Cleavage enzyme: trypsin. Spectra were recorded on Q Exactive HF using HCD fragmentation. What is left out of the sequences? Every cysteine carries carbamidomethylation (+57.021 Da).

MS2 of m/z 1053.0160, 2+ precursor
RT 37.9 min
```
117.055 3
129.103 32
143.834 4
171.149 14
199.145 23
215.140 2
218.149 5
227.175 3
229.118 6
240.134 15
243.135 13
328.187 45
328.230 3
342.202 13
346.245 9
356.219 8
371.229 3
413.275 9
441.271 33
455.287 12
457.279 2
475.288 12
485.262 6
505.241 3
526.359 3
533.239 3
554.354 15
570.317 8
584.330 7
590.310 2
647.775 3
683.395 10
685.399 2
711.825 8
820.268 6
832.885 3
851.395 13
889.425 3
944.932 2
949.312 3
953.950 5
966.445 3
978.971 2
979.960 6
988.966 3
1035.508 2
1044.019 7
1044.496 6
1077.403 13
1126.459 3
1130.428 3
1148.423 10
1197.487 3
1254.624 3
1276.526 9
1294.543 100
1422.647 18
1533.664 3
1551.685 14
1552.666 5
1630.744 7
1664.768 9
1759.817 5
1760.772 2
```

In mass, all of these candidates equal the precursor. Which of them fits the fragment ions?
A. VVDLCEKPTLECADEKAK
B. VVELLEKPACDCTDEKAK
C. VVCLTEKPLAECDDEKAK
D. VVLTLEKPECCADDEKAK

VVELLEKPACDCTDEKAK, listed as B.

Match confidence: 0.99
Matched peaks: y2 at 218.15, y3 at 346.25, y4 at 475.29, y5 at 590.31, y7 at 851.40, y9 at 1126.46, y10 at 1197.49, y11 at 1294.54, y11^2+ at 647.78, y12 at 1422.65, y12^2+ at 711.83, y13 at 1551.69, y14 at 1664.77, y14^2+ at 832.89, y15^2+ at 889.43, y16^2+ at 953.95, b2 at 199.15, b3 at 328.19, b4 at 441.27, b5 at 554.35, b6 at 683.40, b10^2+ at 570.32, b14 at 1630.74, b17^2+ at 979.96, y1-18 at 129.10, y4-18 at 457.28, y11-18 at 1276.53, y13-18 at 1533.66, y16-18^2+ at 944.93, a2 at 171.15, a4 at 413.28, a5 at 526.36, parent-18^2+ at 1044.02, parent-17^2+ at 1044.50, internal-EL-28 at 215.14, internal-LL at 227.18, internal-VE at 229.12, internal-EL at 243.14, internal-VEL at 342.20, internal-ELL at 356.22, internal-LEK at 371.23, internal-VELL at 455.29, internal-ELLE at 485.26